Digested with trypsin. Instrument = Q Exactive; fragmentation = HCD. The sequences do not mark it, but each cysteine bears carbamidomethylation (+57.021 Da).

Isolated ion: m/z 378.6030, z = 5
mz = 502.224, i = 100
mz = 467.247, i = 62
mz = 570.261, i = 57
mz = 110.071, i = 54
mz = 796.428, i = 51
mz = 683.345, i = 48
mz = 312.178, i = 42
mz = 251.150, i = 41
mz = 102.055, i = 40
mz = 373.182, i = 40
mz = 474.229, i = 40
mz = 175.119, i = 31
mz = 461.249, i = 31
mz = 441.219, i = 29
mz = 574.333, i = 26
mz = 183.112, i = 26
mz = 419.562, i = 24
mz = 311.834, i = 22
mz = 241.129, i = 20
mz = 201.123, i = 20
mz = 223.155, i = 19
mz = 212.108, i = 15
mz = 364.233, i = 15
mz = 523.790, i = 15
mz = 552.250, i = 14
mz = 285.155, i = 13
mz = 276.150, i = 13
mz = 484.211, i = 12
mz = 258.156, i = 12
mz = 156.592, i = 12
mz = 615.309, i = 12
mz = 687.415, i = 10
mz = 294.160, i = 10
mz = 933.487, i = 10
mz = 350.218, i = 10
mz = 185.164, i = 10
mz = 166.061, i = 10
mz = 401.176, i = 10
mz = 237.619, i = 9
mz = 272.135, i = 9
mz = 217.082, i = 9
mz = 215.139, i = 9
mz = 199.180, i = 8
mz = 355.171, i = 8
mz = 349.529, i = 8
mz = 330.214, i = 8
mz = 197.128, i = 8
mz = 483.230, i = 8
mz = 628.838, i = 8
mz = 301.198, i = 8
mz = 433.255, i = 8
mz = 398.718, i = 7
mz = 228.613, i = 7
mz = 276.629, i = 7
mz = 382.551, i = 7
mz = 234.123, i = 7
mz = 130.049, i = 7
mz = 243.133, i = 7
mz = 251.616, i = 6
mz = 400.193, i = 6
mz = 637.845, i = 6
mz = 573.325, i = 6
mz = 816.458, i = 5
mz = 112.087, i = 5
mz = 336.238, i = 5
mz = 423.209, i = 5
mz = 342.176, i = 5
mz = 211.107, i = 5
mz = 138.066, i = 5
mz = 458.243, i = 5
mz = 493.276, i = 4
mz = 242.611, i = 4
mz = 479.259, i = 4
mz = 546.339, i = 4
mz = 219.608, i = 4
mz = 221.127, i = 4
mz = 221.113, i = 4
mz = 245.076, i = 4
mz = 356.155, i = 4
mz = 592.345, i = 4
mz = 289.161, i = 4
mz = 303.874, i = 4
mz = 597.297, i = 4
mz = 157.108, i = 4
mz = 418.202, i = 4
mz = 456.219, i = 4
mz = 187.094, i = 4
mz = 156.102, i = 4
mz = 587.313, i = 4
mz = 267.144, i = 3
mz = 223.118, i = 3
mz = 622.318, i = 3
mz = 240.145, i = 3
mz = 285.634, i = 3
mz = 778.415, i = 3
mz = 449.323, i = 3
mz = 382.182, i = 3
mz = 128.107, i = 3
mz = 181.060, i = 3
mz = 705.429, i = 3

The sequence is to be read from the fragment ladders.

The precursor ion (m/z 378.6030, charge 5+) has a neutral mass of 1887.979 Da.

We read the y series from the C-terminus, starting from water plus a proton (19.018):
y1 175.119: +156.101 = R
y2 312.178: +137.059 = H
y3 441.219: +129.041 = E
y4 570.261: +129.042 = E
y5 683.345: +113.084 = L/I
y6 796.428: +113.083 = L/I
y7 933.487: +137.059 = H
MH+ exceeds the last y ion by 955.50, corresponding to residues left unassigned

b series, reading in from the N-terminus, initial value a proton (1.007):
b2 258.156: +257.149 = a gap that may be E + K, or R + T (this step gives no order)
b3 373.182: +115.026 = D
b4 502.224: +129.042 = E
b5 615.309: +113.085 = L/I

The complement of y 933.487 lies 341.20 from b 615.309: residues left unassigned

Reading, N- to C-terminus: [257.149 Da]DEL[341.20 Da]HLLEEHR (unresolved stretches are given as masses). L stands for leucine or isoleucine, which have the same mass.

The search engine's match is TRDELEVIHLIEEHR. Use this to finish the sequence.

- TR: calculated 257.149, observed 257.149
- EVI: calculated 341.195, observed 341.20
Whole peptide: calculated 1887.980 Da, measured 1887.979.

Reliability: 99%
Identified fragments: 175.119 is y1, 312.178 is y2, 156.592 is y2++, 441.219 is y3, 221.113 is y3++, 570.261 is y4, 285.634 is y4++, 683.345 is y5, 342.176 is y5++, 796.428 is y6, 398.718 is y6++, 933.487 is y7, 467.247 is y7++, 311.834 is y7+++, 523.790 is y8++, 349.529 is y8+++, 573.325 is y9++, 382.551 is y9+++, 637.845 is y10++, 258.156 is b2, 373.182 is b3, 187.094 is b3++, 502.224 is b4, 251.616 is b4++, 615.309 is b5, 157.108 is y1-H2O, 423.209 is y3-H2O, 212.108 is y3-H2O++, 552.250 is y4-H2O, 276.629 is y4-H2O++, 778.415 is y6-H2O, 458.243 is y7-H2O++, 628.838 is y10-H2O++, 240.145 is b2-H2O, 241.129 is b2-NH3, 355.171 is b3-H2O, 356.155 is b3-NH3, 484.211 is b4-H2O, 242.611 is b4-H2O++, 597.297 is b5-H2O, 474.229 is a4, 587.313 is a5, 215.139 is internal EL-CO, 217.082 is internal DE-CO, 223.155 is internal IH-CO, 243.133 is internal EL, 245.076 is internal DE, 251.150 is internal IH, 272.135 is internal RD, 350.218 is internal VIH, 364.233 is internal IHL, 401.176 is internal RDE, 479.259 is internal EVIH, 493.276 is internal HLIE, 102.055 is imm E, 110.071 is imm H, 112.087 is imm R-NH3